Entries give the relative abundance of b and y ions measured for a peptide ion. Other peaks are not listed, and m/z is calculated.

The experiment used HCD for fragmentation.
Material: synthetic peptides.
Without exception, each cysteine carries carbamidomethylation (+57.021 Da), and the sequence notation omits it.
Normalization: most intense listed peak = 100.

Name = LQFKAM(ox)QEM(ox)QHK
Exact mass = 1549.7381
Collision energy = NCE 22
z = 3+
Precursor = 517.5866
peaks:
peak 147.113 / 2 = y1
peak 242.150 / 25 = b2
peak 280.136 / 1 = y4^2
peak 284.172 / 1 = y2
peak 344.658 / 1 = y5^2
peak 368.197 / 1 = b6^2
peak 389.218 / 1 = b3
peak 408.687 / 1 = y6^2
peak 412.230 / 1 = y3
peak 432.226 / 1 = b7^2
peak 482.205 / 1 = y7^2
peak 496.747 / 1 = b8^2
peak 559.266 / 2 = y4
peak 570.265 / 1 = b9^2
peak 581.771 / 5 = y9^2
peak 588.350 / 1 = b5
peak 634.294 / 1 = b10^2
peak 655.305 / 100 = y10^2
peak 688.308 / 1 = y5
peak 702.824 / 3 = b11^2
peak 719.334 / 19 = y11^2
peak 735.386 / 1 = b6
peak 816.367 / 1 = y6
peak 963.402 / 1 = y7
peak 992.487 / 1 = b8
peak 1034.439 / 1 = y8
$$$$

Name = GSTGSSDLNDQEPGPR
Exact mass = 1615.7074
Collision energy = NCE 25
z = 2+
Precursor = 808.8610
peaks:
peak 145.061 / 2 = b2
peak 175.119 / 1 = y1
peak 246.108 / 3 = b3
peak 272.172 / 3 = y2
peak 303.130 / 3 = b4
peak 329.193 / 5 = y3
peak 390.162 / 6 = b5
peak 426.246 / 100 = y4
peak 477.194 / 3 = b6
peak 513.254 / 1 = y9^2
peak 555.289 / 23 = y5
peak 570.768 / 1 = y10^2
peak 592.221 / 7 = b7
peak 614.284 / 2 = y11^2
peak 657.800 / 4 = y12^2
peak 683.347 / 16 = y6
peak 686.310 / 14 = y13^2
peak 705.305 / 9 = b8
peak 736.834 / 30 = y14^2
peak 780.350 / 3 = y15^2
peak 798.374 / 24 = y7
peak 819.348 / 4 = b9
peak 912.417 / 44 = y8
peak 934.375 / 5 = b10
peak 1025.501 / 19 = y9
peak 1062.433 / 4 = b11
peak 1140.528 / 20 = y10
peak 1191.476 / 13 = b12
peak 1227.560 / 23 = y11
peak 1288.529 / 1 = b13
peak 1314.592 / 10 = y12
peak 1345.550 / 1 = b14
peak 1371.614 / 7 = y13
peak 1442.603 / 1 = b15
peak 1472.661 / 1 = y14
$$$$

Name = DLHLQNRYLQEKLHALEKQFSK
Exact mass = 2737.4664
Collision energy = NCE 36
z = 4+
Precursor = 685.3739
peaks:
peak 147.113 / 59 = y1
peak 229.118 / 24 = b2
peak 234.145 / 42 = y2
peak 240.134 / 26 = b4^2
peak 363.201 / 3 = y9^3
peak 366.177 / 100 = b3
peak 381.213 / 26 = y3
peak 439.236 / 11 = b7^2
peak 475.769 / 13 = y8^2
peak 479.261 / 12 = b4
peak 509.272 / 13 = y4
peak 520.767 / 5 = b8^2
peak 544.298 / 43 = y9^2
peak 577.309 / 10 = b9^2
peak 596.988 / 18 = b14^3
peak 600.840 / 13 = y10^2
peak 607.320 / 5 = b5
peak 621.344 / 15 = y15^3
peak 637.367 / 20 = y5
peak 641.339 / 8 = b10^2
peak 658.362 / 9 = b16^3
peak 664.888 / 8 = y11^2
peak 701.376 / 10 = b17^3
peak 705.860 / 12 = b11^2
peak 711.392 / 12 = y17^3
peak 729.409 / 3 = y12^2
peak 754.078 / 29 = y18^3
peak 766.409 / 23 = y6
peak 769.907 / 8 = b12^2
peak 786.761 / 9 = b19^3
peak 791.773 / 54 = y19^3
peak 793.438 / 7 = y13^2
peak 826.449 / 14 = b13^2
peak 837.459 / 30 = y20^3
peak 879.493 / 29 = y7
peak 931.512 / 7 = y15^2
peak 950.531 / 32 = y8
peak 1087.589 / 10 = y9
$$$$

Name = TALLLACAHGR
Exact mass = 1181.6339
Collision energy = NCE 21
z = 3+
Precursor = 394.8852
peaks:
peak 173.092 / 50 = b2
peak 175.119 / 2 = y1
peak 232.140 / 6 = y2
peak 286.176 / 16 = b3
peak 300.637 / 7 = y5^2
peak 336.156 / 32 = y6^2
peak 369.199 / 8 = y3
peak 392.698 / 92 = y7^2
peak 399.260 / 6 = b4
peak 440.236 / 11 = y4
peak 449.240 / 77 = y8^2
peak 505.782 / 100 = y9^2
peak 541.300 / 17 = y10^2
peak 600.267 / 22 = y5
peak 671.304 / 39 = y6
peak 784.388 / 28 = y7
$$$$

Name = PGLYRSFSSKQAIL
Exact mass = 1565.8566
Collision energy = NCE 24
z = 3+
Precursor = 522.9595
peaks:
peak 132.102 / 46 = y1
peak 155.081 / 21 = b2
peak 245.186 / 19 = y2
peak 268.166 / 10 = b3
peak 294.169 / 4 = b5^2
peak 316.223 / 1 = y3
peak 337.685 / 2 = b6^2
peak 373.724 / 1 = y7^2
peak 411.219 / 9 = b7^2
peak 431.229 / 1 = b4
peak 444.282 / 2 = y4
peak 454.735 / 7 = b8^2
peak 498.251 / 4 = b9^2
peak 562.298 / 17 = b10^2
peak 568.825 / 4 = y10^2
peak 572.377 / 1 = y5
peak 587.330 / 2 = b5
peak 626.328 / 20 = b11^2
peak 650.356 / 22 = y11^2
peak 659.409 / 2 = y6
peak 661.846 / 59 = b12^2
peak 674.362 / 1 = b6
peak 706.898 / 31 = y12^2
peak 718.388 / 59 = b13^2
peak 735.409 / 100 = y13^2
peak 746.441 / 5 = y7
peak 821.430 / 2 = b7
peak 908.462 / 1 = b8
peak 995.495 / 2 = b9
peak 1123.589 / 2 = b10
$$$$

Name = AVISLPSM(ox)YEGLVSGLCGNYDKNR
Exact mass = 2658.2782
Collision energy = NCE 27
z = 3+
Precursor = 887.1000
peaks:
peak 171.113 / 17 = b2
peak 175.119 / 4 = y1
peak 284.197 / 9 = b3
peak 371.229 / 15 = b4
peak 417.257 / 4 = y3
peak 484.313 / 4 = b5
peak 866.411 / 9 = y7
peak 922.933 / 6 = y16^2
peak 1039.967 / 5 = y18^2
peak 1088.494 / 100 = y19^2
peak 1145.036 / 9 = y20^2
peak 1188.552 / 19 = y21^2
peak 1283.580 / 7 = y11
$$$$

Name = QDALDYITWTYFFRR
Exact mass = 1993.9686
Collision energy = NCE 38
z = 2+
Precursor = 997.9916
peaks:
peak 175.119 / 72 = y1
peak 244.093 / 54 = b2
peak 315.130 / 75 = b3
peak 543.241 / 11 = b5
peak 588.801 / 19 = y8^2
peak 726.875 / 100 = y10^2
peak 788.420 / 9 = y5
peak 876.449 / 51 = y13^2
peak 889.468 / 7 = y6
peak 1075.547 / 7 = y7
peak 1176.595 / 21 = y8
$$$$

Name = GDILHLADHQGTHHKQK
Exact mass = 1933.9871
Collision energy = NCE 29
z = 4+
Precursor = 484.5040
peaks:
peak 147.113 / 13 = y1
peak 173.056 / 12 = b2
peak 270.666 / 17 = y4^2
peak 275.171 / 5 = y2
peak 286.140 / 20 = b3
peak 339.196 / 2 = y5^2
peak 367.521 / 13 = b10^3
peak 367.528 / 13 = y9^3
peak 399.224 / 2 = b4
peak 403.266 / 5 = y3
peak 418.230 / 9 = y7^2
peak 429.550 / 5 = y11^3
peak 467.244 / 17 = y12^3
peak 482.260 / 9 = y8^2
peak 486.749 / 5 = b9^2
peak 512.931 / 100 = y13^3
peak 536.283 / 7 = b5
peak 540.325 / 6 = y4
peak 550.625 / 68 = y14^3
peak 550.778 / 12 = b10^2
peak 550.789 / 12 = y9^2
peak 588.320 / 36 = y15^3
peak 596.968 / 5 = b16^3
peak 608.302 / 10 = y10^2
peak 626.662 / 4 = y16^3
peak 643.821 / 15 = y11^2
peak 649.367 / 4 = b6
peak 698.342 / 7 = b13^2
peak 700.363 / 24 = y12^2
peak 768.893 / 7 = y13^2
peak 835.431 / 7 = b8
$$$$